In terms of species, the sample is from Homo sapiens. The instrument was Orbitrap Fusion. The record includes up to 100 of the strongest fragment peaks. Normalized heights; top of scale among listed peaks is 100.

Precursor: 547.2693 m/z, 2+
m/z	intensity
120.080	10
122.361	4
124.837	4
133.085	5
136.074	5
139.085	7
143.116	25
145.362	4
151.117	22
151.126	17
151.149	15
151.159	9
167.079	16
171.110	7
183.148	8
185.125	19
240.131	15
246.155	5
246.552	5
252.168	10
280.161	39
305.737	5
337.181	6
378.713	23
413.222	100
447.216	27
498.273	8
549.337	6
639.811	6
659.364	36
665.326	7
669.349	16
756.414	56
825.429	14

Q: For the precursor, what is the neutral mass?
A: 1092.524 Da; that is (m/z − 1.00728) times 2.

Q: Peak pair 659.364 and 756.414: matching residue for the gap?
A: The residue mass of proline (P) is 97.053, which matches the gap of 97.050.

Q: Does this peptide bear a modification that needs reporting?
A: Yes, list phosphorylation on S3 and a heavy SILAC label on R9.

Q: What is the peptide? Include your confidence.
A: {"GIS[+79.9663]PIVFDR[+10.0083]": "firm, 99%"}

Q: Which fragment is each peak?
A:
| m/z | ion |
|---|---|
| 120.080 | immonium F |
| 143.116 | a2 |
| 171.110 | b2 |
| 185.125 | y1 |
| 240.131 | b3-H3PO4 |
| 337.181 | b4-H3PO4 |
| 378.713 | y6^2+ |
| 413.222 | y7-H3PO4^2+ |
| 447.216 | y3 |
| 498.273 | prec-H3PO4^2+ |
| 549.337 | b6-H3PO4 |
| 659.364 | y5 |
| 756.414 | y6 |
| 825.429 | y7-H3PO4 |